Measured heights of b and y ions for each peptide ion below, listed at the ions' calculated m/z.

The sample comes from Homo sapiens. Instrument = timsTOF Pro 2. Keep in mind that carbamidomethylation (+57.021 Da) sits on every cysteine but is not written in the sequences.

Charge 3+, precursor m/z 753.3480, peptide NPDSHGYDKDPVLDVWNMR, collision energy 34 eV
    353.179	959 y5++
    414.162	249 b4
    420.202	378 y3
    507.717	472 b9++
    551.221	338 b5
    565.231	388 b10++
    565.295	999 y9++
    606.282	278 y4
    613.757	278 b11++
    622.808	537 y10++
    663.292	935 b12++
    705.350	229 y5
    719.833	298 b13++
    744.369	621 y12++
    777.347	800 b14++
    820.377	303 y6
    826.881	482 b15++
    854.412	383 y14++
    886.333	244 b8
    919.921	358 b16++
    922.941	283 y15++
    933.461	591 y7
    966.457	204 y16++
    1014.428	323 b9
    1023.971	313 y17++
    1032.530	124 y8
    1129.454	283 b10
    1129.582	358 y9
    1244.609	293 y10
    1652.755	119 b15

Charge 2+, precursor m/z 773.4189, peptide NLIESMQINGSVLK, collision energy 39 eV
    228.134	654 b2
    341.218	999 b3
    503.319	473 y5
    557.293	353 b5
    730.446	759 y7
    816.392	639 b7
    858.504	511 y8
    929.476	180 b8
    989.545	451 y9
    1043.519	195 b9
    1076.577	346 y10
    1205.620	346 y11
    1286.641	458 b12
    1318.703	548 y12

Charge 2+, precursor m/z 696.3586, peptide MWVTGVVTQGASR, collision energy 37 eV
    318.127	979 b2
    417.195	432 b3
    518.268	432 y5
    575.265	493 b5
    619.316	466 y6
    674.333	520 b6
    718.384	371 y7
    817.453	446 y8
    874.449	331 b8
    874.474	635 y9
    975.522	797 y10
    1059.529	128 b10
    1074.590	999 y11
    1260.670	574 y12

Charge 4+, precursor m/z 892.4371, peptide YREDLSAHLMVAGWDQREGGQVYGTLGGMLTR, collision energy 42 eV
    486.730	551 b8++
    543.272	719 b9++
    577.313	687 y5
    608.793	791 b10++
    634.334	304 y6
    658.327	719 b11++
    693.845	631 b12++
    747.418	631 y7
    764.357	464 b6
    835.394	368 b7
    872.909	775 b15++
    905.487	519 y9
    911.965	559 y17++
    969.479	999 y18++
    972.453	567 b8
    1062.518	687 y19++
    1085.537	344 b9
    1126.547	480 y21++
    1176.082	216 y22++
    1200.561	431 b21++
    1241.602	799 y23++
    1298.144	464 y24++